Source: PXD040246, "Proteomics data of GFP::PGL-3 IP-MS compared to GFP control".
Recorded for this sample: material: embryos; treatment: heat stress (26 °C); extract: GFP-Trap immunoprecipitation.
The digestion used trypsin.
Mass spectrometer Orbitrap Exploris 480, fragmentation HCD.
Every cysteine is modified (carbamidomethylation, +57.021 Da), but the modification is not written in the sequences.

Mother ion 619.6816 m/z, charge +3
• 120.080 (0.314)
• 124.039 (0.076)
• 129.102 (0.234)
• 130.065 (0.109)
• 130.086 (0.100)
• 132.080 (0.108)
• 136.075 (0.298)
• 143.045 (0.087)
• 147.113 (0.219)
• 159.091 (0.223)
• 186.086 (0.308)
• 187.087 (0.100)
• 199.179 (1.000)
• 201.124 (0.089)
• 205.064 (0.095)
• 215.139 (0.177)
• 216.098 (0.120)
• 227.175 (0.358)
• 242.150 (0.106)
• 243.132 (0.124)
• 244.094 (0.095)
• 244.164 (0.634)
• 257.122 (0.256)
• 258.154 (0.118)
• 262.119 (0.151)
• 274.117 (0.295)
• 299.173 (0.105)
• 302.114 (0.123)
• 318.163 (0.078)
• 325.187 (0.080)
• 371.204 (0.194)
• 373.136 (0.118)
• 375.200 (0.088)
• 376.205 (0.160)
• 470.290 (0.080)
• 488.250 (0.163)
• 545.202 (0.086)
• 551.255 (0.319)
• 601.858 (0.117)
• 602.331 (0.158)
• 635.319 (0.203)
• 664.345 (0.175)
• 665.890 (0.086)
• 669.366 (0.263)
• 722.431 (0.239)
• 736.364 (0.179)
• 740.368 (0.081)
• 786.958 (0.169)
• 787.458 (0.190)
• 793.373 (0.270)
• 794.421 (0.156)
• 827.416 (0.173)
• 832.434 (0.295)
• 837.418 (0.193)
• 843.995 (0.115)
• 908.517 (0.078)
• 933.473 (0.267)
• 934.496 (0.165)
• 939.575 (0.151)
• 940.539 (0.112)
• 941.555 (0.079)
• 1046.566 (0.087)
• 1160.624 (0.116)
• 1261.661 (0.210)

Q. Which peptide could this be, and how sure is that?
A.
1) LIANALTNLTYGQIHSK (prob. 0.99)

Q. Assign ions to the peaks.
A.
129.102  y1-H2O+
130.086  y1-NH3+
136.075  immonium Y
147.113  y1+
199.179  a2+
227.175  b2+
257.122  int. ANA
299.173  int. IAN
371.204  y3+
669.366  y6+
832.434  y7+
933.473  y8+
1046.566  y9+
1160.624  y10+
1261.661  y11+

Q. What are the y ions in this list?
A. y1, y3, y6, y7, y8, y9, y10 and y11.

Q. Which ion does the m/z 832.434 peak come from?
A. At m/z 832.434 the ion is y7+, which denotes the last 7 residues (YGQIHSK), charge 1+.

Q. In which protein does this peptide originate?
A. Adenomatous polyposis coli protein-related protein 1 (apr-1, Q21227), residues 205 to 221.

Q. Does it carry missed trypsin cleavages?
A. None.